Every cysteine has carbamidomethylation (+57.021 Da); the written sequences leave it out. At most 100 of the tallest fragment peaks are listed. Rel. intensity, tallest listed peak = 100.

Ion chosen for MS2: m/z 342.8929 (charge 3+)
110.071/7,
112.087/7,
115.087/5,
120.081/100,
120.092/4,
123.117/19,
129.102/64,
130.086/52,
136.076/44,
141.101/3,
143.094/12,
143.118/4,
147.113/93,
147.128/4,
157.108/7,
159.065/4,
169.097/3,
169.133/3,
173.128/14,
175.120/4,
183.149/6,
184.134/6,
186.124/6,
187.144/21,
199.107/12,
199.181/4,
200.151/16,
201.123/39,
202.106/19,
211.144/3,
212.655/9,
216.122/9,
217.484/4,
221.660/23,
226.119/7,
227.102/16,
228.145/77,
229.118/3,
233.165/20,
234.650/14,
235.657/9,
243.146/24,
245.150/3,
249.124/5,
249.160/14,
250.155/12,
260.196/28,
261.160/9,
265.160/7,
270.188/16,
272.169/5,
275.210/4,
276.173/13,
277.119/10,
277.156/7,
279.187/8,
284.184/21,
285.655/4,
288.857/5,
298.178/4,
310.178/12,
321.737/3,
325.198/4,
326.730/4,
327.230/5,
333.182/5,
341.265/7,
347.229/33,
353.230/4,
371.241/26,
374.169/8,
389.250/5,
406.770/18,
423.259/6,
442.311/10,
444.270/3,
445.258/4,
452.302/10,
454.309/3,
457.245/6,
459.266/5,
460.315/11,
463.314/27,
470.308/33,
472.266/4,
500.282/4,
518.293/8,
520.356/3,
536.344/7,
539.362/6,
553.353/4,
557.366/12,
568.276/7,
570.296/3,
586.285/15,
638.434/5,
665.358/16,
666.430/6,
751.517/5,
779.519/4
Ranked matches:
- TLRVPLSLK (confidence 99%)
PTMs: none
Share of listed intensity explained: 37%
Bond coverage: 8 of 8
Residues whose order the peaks leave open: none
Assigned peaks:
112.087,immonium R-NH3
129.102,y1-H2O
130.086,y1-NH3
147.113,y1
186.124,b3 2+
187.144,a2
235.657,b4 2+
260.196,y2
279.187,y5 2+
284.184,b5 2+
298.178,int PLS
347.229,y3
353.230,b3-H2O
371.241,b3
406.770,y7 2+
442.311,a4
452.302,b4-H2O
454.309,y8-H2O 2+
460.315,y4
463.314,y8 2+
470.308,b4
557.366,y5

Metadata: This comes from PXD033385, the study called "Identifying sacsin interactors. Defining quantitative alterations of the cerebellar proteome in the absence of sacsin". The study's record names Homo sapiens and Mus musculus. Protein digestion was performed with trypsin. Fragmented using HCD.